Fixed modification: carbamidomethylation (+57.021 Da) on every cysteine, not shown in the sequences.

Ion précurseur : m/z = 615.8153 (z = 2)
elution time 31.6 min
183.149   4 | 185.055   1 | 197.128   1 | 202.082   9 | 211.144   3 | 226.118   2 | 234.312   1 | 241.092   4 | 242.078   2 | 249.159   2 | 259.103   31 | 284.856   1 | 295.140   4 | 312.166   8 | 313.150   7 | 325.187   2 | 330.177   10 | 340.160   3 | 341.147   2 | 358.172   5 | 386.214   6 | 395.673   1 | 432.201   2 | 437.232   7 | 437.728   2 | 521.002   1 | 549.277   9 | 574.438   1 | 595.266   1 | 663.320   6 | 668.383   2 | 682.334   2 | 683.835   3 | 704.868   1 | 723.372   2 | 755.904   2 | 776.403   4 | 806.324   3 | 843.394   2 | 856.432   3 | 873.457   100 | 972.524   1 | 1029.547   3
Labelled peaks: 549.277 = y4, 663.320 = y5, 776.403 = y6, 873.457 = y7, 437.232 = y7^2+, 972.524 = y8, 1029.547 = y9, 202.082 = b2, 259.103 = b3, 358.172 = b4, 856.432 = y7-NH3, 185.055 = b2-NH3, 241.092 = b3-H2O, 242.078 = b3-NH3, 340.160 = b4-H2O, 341.147 = b4-NH3, 330.177 = a4, 183.149 = PL-CO internal, 197.128 = VP internal, 211.144 = PL internal, 325.187 = PLN internal
Peptide: SNGVPLNPYNR 0.98
Chemical formula: C53H83N17O17 | Precursor error: +0.6 ppm | Bond coverage: 6 of 10 | Residues whose order the peaks leave open: S1-N2, P8-R11

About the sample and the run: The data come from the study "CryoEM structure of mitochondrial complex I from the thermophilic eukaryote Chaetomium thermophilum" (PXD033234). Biological source: Thermochaetoides thermophila. Purified complex I reduced with TCEP, alkylated with IAA, digested on S-Trap, C18 desalted; nanoLC on 50 cm C18 column, 45 min gradient, Orbitrap Fusion Lumos data-dependent HCD. The sample: material: purified mitochondrial complex I. Proteins were proteolysed with trypsin. Setup: Orbitrap Fusion Lumos, HCD.